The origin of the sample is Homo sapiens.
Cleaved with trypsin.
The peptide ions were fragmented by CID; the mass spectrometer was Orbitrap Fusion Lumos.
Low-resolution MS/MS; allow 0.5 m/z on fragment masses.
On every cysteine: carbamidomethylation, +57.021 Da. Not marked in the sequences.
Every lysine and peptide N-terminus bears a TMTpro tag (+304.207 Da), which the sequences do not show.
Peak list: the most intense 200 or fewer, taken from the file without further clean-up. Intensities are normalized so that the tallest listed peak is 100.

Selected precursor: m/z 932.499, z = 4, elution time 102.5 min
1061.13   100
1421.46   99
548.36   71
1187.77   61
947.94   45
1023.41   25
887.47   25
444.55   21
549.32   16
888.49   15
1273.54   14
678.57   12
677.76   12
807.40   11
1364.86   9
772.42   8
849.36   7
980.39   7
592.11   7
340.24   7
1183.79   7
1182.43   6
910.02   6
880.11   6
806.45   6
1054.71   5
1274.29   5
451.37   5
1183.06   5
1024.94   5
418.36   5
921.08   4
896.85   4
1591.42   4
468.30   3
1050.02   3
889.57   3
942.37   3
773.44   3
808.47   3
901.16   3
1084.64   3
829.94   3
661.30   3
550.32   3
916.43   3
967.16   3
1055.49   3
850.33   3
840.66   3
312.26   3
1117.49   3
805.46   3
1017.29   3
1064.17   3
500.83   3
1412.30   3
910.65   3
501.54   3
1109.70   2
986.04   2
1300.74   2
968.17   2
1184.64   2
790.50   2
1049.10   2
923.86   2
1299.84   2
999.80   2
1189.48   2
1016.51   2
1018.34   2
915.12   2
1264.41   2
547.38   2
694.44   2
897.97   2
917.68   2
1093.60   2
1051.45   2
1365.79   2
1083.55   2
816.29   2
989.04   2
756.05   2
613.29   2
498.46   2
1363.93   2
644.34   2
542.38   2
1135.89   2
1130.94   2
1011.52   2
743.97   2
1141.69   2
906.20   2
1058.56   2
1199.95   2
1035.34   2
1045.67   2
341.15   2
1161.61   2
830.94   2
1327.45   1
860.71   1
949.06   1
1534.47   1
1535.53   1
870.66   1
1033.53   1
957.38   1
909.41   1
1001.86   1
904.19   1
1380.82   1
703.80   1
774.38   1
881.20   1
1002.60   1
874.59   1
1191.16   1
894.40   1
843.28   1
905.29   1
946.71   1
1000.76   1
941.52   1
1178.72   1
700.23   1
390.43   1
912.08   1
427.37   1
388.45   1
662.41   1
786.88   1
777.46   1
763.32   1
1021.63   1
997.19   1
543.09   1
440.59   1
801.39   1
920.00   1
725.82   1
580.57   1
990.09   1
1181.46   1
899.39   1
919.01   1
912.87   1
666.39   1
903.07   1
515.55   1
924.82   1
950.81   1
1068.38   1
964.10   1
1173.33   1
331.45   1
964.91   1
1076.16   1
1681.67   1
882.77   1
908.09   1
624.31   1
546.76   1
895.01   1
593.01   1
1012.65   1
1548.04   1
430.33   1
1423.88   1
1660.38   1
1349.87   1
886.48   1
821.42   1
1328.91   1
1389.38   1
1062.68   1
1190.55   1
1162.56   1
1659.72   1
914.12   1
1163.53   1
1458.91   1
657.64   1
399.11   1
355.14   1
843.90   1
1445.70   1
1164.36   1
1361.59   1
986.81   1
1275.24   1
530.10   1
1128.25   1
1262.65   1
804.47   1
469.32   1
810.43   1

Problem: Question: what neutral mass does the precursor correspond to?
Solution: Computed: 3725.967 Da. Method: (m/z − 1.00728) × 4.

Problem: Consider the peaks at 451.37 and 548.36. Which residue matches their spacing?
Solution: Taking the difference yields 96.99, in agreement with proline (P), residue mass 97.05.

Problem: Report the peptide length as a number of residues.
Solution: 28 residues long.

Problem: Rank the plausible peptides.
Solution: LPEQPVDVPSEIADSSM(ox)TRPQELPELPK, 0.99

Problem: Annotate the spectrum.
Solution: 451.37 y1, 548.36 y2, 661.30 y3, 790.50 y4, 887.47 y5, 444.55 y5 2+, 500.83 y6 2+, 806.45 y11 2+, 967.16 y14 2+, 1273.54 y20 2+, 418.36 b1, 772.42 b4, 1299.84 b21 2+, 549.32 y2 M+1, 662.41 y3 M+1, 888.49 y5 M+1

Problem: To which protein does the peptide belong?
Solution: Protein SON (SON, P18583), residues 339 to 366.

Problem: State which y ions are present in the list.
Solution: y1, y2, y3, y4, y5, y6, y11, y14 and y20.

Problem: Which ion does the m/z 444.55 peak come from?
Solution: The m/z 444.55 peak is y5 2+, meaning the last 5 residues (PELPK), charge 2+.